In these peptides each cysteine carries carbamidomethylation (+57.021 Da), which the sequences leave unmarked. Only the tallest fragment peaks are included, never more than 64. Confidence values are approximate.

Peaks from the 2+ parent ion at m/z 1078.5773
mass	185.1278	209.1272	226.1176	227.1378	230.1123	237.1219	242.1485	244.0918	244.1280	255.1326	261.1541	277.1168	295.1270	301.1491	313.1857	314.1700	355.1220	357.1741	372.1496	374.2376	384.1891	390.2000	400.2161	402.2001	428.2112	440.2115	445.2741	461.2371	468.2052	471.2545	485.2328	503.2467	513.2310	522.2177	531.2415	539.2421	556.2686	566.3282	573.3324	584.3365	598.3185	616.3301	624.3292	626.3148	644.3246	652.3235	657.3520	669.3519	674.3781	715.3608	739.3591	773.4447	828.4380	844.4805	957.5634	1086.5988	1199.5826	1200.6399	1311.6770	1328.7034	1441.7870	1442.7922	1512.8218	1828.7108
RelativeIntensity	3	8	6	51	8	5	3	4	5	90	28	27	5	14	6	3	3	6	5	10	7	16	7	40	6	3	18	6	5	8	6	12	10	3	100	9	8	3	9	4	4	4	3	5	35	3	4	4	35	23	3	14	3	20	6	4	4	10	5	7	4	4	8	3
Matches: {"(+26.02)-EVFEIALQNEIAVTQAINK": "highly likely"}
Mods: an acetaldehyde adduct on the N-terminus
Monoisotopic mass: 2155.1525 Da
Error: -5.8 ppm
Share of listed intensity explained: 89%
Bonds covered: 16 of 18
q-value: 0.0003
From protein: Ferritin (Fjoh_0690, A5FM49)
Position in protein: 94-112
Species: Flavobacterium johnsoniae
Neutral mass: 2155.140 Da
Marked peaks:
261.1541,y2
374.2376,y3
445.2741,y4
573.3324,y5
674.3781,y6
773.4447,y7
844.4805,y8
957.5634,y9
1086.5988,y10
1200.6399,y11
1328.7034,y12
1441.7870,y13
1512.8218,y14
255.1326,b2
402.2001,b3
531.2415,b4
644.3246,b5
715.3608,b6
828.4380,b7
1199.5826,b10
244.1280,y2-NH3
657.3520,y6-NH3
1311.6770,y12-NH3
237.1219,b2-H2O
384.1891,b3-H2O
513.2310,b4-H2O
626.3148,b5-H2O
227.1378,a2
503.2467,a4
616.3301,a5
185.1278,int(IA)
230.1123,int(TQ)
242.1485,int(LQ)
244.0918,int(NE)
277.1168,int(FE)
301.1491,int(TQA)
313.1857,int(ALQ)
314.1700,int(EIA)
357.1741,int(NEI)
372.1496,int(QNE)
390.2000,int(FEI)
400.2161,int(AVTQ)
428.2112,int(NEIA)
461.2371,int(FEIA)
485.2328,int(LQNE)
1442.7922,y13 M+1

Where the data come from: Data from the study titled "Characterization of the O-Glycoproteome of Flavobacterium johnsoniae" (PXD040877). The sample was sourced from Flavobacterium johnsoniae UW101. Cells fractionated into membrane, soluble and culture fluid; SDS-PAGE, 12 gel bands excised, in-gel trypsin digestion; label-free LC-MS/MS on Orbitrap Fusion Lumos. Experimental condition: strain: UW101; material: soluble fraction; extract: SDS-PAGE gel bands, trypsin digest. Protein digestion was performed with trypsin. Instrument | Orbitrap Fusion Lumos.